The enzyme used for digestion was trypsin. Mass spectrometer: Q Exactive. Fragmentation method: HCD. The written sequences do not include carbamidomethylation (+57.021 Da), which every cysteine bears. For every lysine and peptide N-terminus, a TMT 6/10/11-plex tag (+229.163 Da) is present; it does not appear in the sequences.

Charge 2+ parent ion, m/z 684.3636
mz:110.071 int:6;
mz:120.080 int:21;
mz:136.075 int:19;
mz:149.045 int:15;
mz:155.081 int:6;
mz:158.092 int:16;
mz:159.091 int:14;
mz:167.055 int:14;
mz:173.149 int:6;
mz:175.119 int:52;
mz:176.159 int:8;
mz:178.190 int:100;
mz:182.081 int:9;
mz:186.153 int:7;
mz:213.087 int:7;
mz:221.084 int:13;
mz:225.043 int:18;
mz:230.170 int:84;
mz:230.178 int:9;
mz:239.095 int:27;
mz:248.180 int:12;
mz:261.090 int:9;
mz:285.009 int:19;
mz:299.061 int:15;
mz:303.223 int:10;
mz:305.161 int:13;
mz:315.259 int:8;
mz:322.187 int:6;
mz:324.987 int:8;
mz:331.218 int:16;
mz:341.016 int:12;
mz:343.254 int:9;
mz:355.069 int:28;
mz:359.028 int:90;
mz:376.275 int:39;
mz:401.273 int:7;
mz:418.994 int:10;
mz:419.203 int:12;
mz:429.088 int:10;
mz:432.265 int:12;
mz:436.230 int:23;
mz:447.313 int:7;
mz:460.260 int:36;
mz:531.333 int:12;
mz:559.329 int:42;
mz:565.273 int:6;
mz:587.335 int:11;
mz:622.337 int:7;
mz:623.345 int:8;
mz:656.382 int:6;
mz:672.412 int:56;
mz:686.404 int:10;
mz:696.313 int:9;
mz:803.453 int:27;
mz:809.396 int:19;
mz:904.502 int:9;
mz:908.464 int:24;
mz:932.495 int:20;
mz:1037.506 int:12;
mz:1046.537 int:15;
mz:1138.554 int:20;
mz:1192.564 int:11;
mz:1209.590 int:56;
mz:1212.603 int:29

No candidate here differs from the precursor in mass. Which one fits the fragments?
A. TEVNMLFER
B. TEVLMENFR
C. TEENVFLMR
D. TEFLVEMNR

Answer: B

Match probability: 99%
Fragment annotation: 120.080: immonium F | 158.092: y1-NH3 | 175.119: y1 | 230.170: tag ion | 303.223: a1 | 305.161: y2-NH3 | 322.187: y2 | 331.218: b1 | 419.203: y3-NH3 | 432.265: a2 | 436.230: y3 | 460.260: b2 | 531.333: a3 | 559.329: b3 | 565.273: y4 | 672.412: b4 | 696.313: y5 | 803.453: b5 | 809.396: y6 | 904.502: a6 | 908.464: y7 | 932.495: b6 | 1037.506: y8 | 1046.537: b7